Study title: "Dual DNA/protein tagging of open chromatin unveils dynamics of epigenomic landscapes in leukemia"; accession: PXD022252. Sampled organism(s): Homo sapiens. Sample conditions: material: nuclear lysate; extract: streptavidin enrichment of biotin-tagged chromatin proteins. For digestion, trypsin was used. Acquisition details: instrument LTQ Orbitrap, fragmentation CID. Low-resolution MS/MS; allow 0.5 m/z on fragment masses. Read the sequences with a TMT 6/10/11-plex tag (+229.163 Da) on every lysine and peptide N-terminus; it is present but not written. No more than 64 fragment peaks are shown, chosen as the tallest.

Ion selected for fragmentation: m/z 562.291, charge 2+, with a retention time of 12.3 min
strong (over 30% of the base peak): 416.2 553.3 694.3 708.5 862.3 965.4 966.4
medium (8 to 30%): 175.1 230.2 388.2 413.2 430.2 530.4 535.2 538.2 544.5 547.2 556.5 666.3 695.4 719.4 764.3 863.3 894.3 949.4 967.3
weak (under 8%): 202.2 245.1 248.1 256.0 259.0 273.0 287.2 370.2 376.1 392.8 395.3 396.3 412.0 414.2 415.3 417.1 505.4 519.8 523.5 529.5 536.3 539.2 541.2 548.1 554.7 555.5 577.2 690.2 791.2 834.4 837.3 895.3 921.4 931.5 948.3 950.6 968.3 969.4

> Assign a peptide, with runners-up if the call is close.
GEFMPASR, 95%

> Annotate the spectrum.
175.1,y1
245.1,y2-NH3
287.2,b1
388.2,a2
413.2,y4-NH3
414.2,y4-NH3 iso1
416.2,b2
417.1,b2 iso1
430.2,y4
535.2,a3
553.3,prec-H2O(2+)
666.3,a4
690.2,y6-H2O
694.3,b4
695.4,b4 iso1
708.5,y6
834.4,a6
837.3,y7
862.3,b6
863.3,b6 iso1
921.4,a7
931.5,b7-H2O
949.4,b7

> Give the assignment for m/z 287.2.
What appears at m/z 287.2 is b1, namely the first residue (G), charge 1+.

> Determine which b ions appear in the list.
b1, b2, b4, b6 and b7.